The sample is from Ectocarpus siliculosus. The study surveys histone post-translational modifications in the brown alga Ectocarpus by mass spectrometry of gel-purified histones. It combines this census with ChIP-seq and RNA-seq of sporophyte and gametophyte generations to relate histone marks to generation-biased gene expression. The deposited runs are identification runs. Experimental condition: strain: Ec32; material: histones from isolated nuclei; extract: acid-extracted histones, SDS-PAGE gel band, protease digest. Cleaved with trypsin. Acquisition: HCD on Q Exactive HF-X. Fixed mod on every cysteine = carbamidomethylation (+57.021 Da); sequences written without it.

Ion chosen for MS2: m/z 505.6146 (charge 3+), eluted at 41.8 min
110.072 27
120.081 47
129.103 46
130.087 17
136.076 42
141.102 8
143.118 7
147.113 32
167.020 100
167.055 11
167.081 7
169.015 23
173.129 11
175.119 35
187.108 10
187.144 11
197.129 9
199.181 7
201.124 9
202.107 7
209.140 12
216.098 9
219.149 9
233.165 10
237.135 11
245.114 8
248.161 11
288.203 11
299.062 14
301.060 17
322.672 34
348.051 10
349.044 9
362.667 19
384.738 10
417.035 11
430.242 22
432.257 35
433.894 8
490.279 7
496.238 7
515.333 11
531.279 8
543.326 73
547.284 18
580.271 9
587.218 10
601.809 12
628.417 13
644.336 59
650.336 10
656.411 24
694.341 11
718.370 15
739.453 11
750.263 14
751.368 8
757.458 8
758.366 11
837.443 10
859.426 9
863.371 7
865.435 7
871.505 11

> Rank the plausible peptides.
RSSVLITNPDGSLR
ID confidence: very high, 99%

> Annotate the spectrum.
175.119: y1 | 288.203: y2 | 432.257: y4 | 547.284: y5 | 644.336: y6 | 322.672: y6++ | 859.426: y8 | 430.242: b4 | 543.326: b5 | 656.411: b6 | 757.458: b7 | 871.505: b8 | 739.453: b7-H2O | 515.333: a5 | 628.417: a6

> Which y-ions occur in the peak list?
y1, y2, y4, y5, y6 and y8.

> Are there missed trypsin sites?
It contains 1, located after R1.